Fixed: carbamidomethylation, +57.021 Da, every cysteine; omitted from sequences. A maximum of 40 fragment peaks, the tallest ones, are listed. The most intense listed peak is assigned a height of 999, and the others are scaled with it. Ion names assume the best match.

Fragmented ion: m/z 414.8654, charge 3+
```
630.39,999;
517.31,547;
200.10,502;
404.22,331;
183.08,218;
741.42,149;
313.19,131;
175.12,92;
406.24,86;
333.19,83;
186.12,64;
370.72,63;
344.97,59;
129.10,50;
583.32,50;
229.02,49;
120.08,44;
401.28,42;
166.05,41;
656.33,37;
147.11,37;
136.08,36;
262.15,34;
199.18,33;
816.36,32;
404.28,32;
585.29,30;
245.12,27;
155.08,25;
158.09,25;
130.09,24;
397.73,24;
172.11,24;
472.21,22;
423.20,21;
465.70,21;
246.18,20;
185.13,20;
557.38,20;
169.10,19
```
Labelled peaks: 158.09 -> y1-NH3, 175.12 -> y1, 186.12 -> a2, 313.19 -> b3, 465.70 -> y7^2+, 472.21 -> y3, 585.29 -> y4, 656.33 -> y5, 816.36 -> y6
Top hit: NVVNCALCHR
Reliability: 90%
Not ruled out: none
Theoretical neutral mass: 1241.5757 Da; Precursor error: -1.1 ppm; Share of listed intensity explained: 11%; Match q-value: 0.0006; Source protein: Headcase protein homolog (HECA, Q9UBI9); Protein positions: 394-403; Species: Homo sapiens; Measured neutral mass: 1241.574 Da

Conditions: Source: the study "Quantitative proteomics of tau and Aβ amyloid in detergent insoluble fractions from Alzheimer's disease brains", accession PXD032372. Species: Homo sapiens. Conditions of this sample: material: frontal cortex; clinical group: Alzheimer's disease. Digestion: trypsin. Mass spectrometer Orbitrap Eclipse, fragmentation HCD.